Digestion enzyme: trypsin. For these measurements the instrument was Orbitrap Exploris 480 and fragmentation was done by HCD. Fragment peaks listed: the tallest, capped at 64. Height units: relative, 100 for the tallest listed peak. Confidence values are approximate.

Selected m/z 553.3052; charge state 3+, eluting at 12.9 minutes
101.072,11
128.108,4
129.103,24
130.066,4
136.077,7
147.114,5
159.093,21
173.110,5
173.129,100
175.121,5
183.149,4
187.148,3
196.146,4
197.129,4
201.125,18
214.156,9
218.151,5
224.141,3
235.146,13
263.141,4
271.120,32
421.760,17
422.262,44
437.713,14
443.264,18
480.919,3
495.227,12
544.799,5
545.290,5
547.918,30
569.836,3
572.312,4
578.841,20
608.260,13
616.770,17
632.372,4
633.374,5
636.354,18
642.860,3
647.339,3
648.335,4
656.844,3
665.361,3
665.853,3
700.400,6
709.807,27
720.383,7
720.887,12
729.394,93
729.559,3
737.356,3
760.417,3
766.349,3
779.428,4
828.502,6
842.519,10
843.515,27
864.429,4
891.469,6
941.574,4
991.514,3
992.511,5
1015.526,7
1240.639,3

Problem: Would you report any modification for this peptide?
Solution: The answer is no.

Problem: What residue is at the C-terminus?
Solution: Lysine, written K.

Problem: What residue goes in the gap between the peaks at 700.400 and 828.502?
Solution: Measured gap 128.102 versus residue mass 128.095: a match to lysine (K).

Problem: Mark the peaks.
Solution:
ion	m/z
y1 +K	147.114
y2 +A	218.151
y5 +PGA	443.264
y6 +E	572.312
y7 +K	700.400
y8 +K	828.502
y9 +L	941.574
y11++ +SQ	578.841
y12++ +D	636.354
y13++ +W	729.394
b2 +TV	201.125
b11++	656.844
b13++ +GA	720.887
y1-H2O	129.103
y11-H2O++	569.836
y13-H2O++	720.383
b11-NH3++	648.335
a2	173.129
Q immonium	101.072
W immonium	159.093

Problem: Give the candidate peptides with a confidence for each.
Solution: TVWDSQLKKEPGAAK
ID confidence: confident
Next best: n/a

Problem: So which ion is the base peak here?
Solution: m/z 173.129 represents a2, namely the first 2 residues (TV), charge 1+, minus CO.

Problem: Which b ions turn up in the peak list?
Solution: b2, b11 and b13.

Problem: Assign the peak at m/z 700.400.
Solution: That peak, m/z 700.400, is y7: the last 7 residues (KEPGAAK), charge 1+.

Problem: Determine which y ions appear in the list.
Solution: y1, y2, y5, y6, y7, y8, y9, y11, y12 and y13.